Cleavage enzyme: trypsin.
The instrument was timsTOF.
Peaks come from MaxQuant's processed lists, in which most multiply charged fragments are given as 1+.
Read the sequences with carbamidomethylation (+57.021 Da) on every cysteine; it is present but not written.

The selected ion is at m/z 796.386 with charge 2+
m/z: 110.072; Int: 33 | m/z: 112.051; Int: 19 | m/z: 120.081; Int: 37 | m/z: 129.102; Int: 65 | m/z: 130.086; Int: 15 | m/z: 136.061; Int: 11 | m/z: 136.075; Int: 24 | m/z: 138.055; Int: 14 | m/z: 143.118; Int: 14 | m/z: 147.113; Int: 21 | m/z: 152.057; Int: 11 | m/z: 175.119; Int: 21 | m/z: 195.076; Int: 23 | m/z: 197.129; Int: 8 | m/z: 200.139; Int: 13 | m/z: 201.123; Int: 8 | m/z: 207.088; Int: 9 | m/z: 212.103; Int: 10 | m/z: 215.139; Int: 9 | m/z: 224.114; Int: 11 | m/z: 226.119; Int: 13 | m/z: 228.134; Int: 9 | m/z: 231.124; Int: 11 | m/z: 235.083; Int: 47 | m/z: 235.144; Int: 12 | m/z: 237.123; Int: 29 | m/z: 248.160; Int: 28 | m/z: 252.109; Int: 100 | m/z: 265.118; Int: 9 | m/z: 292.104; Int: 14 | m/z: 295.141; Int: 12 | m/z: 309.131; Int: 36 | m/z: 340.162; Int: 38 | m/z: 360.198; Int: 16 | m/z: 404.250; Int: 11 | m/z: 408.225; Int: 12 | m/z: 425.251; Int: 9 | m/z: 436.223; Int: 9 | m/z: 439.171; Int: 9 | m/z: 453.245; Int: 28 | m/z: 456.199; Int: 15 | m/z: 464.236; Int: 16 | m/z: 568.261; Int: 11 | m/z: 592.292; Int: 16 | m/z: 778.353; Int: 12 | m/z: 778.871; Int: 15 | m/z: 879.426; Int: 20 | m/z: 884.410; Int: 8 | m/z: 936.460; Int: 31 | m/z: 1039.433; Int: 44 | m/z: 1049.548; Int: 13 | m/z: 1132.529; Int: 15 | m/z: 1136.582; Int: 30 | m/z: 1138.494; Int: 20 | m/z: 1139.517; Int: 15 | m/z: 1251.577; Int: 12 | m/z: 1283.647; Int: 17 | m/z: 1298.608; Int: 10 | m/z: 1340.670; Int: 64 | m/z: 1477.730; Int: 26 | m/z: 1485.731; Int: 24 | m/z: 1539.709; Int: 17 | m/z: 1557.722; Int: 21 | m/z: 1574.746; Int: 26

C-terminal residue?
The residue is lysine (K).

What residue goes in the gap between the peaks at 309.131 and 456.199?
Peak-to-peak difference 147.068; matches phenylalanine (F), residue mass 147.068.

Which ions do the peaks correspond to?
y1 = 147.113, y2 = 248.160, y4 = 464.236, y5 = 592.292, y9 = 936.460, y10 = 1049.548, y11 = 1136.582, y12 = 1283.647, y13 = 1340.670, y14 = 1477.730, b2 = 252.109, b3 = 309.131, b4 = 456.199, y1-H2O = 129.102, y1-NH3 = 130.086, b2-NH3 = 235.083, b3-NH3 = 292.104, b4-NH3 = 439.171, a2 = 224.114, int. VQ-CO = 200.139, int. SL = 201.123, int. VQ = 228.134, imm(H) = 110.072, imm(F) = 120.081

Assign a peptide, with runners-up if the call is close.
- NHGFSLGSTVQSETK, probability 99%

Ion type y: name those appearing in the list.
y1, y2, y4, y5, y9, y10, y11, y12, y13 and y14.